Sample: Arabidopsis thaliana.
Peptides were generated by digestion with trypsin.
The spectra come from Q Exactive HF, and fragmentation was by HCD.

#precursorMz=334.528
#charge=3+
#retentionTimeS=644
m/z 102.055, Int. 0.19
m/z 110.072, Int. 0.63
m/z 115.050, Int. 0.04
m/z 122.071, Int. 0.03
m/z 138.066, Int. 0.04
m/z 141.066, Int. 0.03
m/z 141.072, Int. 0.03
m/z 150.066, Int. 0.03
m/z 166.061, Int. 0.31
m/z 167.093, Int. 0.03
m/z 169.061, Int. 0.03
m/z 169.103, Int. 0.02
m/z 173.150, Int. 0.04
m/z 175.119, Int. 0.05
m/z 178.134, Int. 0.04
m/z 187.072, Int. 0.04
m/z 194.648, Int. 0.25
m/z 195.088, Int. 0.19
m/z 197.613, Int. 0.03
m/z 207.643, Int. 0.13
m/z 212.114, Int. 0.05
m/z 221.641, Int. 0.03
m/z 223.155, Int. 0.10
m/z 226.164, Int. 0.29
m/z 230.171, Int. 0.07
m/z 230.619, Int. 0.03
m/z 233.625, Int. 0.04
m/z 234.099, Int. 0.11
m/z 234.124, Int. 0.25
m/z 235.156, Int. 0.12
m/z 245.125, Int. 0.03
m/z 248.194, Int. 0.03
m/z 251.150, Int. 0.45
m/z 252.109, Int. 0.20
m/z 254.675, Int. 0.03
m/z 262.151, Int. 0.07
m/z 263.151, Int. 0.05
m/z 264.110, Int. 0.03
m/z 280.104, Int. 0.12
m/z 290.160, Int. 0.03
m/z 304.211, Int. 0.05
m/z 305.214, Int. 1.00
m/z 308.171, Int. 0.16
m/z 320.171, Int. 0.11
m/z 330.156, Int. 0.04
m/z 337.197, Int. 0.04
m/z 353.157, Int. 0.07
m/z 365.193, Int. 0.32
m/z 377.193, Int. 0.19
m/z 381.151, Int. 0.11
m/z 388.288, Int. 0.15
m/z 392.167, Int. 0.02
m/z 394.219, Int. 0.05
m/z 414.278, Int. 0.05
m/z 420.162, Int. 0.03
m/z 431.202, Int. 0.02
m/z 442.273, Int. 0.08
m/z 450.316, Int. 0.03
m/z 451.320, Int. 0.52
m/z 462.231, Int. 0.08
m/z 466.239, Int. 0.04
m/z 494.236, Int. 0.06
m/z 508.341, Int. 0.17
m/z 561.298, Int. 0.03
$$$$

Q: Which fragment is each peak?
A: 305.214 [tag ion], 110.072 [immonium H], 451.320 [y1], 251.150 [b2], 365.193 [b4], 226.164 [y1^2+], 252.109 [internal HGG], 102.055 [immonium E], 508.341 [y2], 308.171 [b3], 381.151 [internal HGGE], 223.155 [a2], 494.236 [b5], 337.197 [a4], 466.239 [a5], 254.675 [y2^2+], 290.160 [b3-H2O]

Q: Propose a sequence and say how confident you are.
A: IHGGEGK(tmtpro) (prob. 90%)